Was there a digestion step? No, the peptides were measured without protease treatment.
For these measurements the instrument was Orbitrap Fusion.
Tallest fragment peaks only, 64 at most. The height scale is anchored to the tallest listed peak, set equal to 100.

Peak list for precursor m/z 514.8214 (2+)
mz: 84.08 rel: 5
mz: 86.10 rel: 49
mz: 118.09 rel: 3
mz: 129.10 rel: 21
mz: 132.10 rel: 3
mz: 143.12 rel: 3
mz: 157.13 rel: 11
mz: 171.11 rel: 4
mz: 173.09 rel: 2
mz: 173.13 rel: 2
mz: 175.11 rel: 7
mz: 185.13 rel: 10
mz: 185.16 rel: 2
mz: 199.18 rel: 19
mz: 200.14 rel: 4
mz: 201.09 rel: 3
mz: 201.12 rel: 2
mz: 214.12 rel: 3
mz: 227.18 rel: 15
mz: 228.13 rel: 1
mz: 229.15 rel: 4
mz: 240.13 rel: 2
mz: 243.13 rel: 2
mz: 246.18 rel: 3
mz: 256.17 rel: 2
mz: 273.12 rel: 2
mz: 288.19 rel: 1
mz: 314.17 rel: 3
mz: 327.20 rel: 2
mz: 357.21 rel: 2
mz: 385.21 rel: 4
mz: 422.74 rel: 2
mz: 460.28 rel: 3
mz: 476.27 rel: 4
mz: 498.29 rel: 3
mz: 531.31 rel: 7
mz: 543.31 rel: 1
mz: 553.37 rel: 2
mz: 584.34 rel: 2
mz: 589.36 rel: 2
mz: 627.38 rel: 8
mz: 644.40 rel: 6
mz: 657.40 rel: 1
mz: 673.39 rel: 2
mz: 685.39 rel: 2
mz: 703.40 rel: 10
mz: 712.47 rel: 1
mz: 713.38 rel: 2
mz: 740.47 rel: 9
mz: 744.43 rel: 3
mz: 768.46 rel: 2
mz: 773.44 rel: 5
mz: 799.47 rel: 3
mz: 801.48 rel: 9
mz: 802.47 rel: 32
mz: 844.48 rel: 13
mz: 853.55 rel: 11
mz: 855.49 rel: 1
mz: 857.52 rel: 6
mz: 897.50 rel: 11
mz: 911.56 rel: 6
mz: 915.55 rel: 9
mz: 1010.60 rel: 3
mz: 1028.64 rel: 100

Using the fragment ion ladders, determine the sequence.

The precursor, m/z 514.8214 with charge state 2+, has neutral mass 1027.628 Da.

The y-ion series, read from the C-terminus, with a start of 19.018 (water plus a proton):
y1 118.09: +99.07 = V
y2 246.18: +128.09 = K
y4 476.27: +230.09 = a gap that may be E + T, or M + V (this step gives no order)
y5 589.36: +113.09 = L/I
y6 703.40: +114.04 = N
y7 802.47: +99.07 = V
y8 915.55: +113.08 = L/I
From the last y ion to the whole peptide (MH+): 113.09 = L/I

With a proton (1.007) as the starting point, the b ladder from the N-terminus reads:
b2 227.18: +226.17 = perhaps L/I + L/I
b(n) 553.37: +326.19 = unidentified residues
b(n) 911.56: +358.19 = unidentified residues
Delta (MH+ - H2O - last b): 99.06 = V

Result: LLVNL<230.09>KV, incomplete where a mass is shown. I and L are not distinguished.

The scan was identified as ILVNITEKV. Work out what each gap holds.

TE accounts for the 230.09 gap (calc. 230.090).
Calculated mass 1027.628 Da; observed 1027.628 Da.

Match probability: 99%
Annotated peaks:
84.08 Imm-K-NH3
86.10 Imm-L/I
118.09 y1+
199.18 a2+
227.18 b2+
229.15 y2-NH3+
246.18 y2+
327.20 int. LVN
357.21 y3-H2O+
476.27 y4+
553.37 b5+
589.36 y5+
685.39 y6-H2O+
703.40 y6+
802.47 y7+
911.56 b8+
915.55 y8+
1028.64 precursor+
Another precursor seems to contribute: ALAEIAKAEL, 2+, precursor 514.80. Ions: y1+ 132.10, b2+ 185.13, b3+ 256.17, b4+ 385.21, y4+ 460.28, b5+ 498.29, y5+ 531.31, y6+ 644.40, b8+ 768.46, y7+ 773.44, y8+ 844.48, b9+ 897.50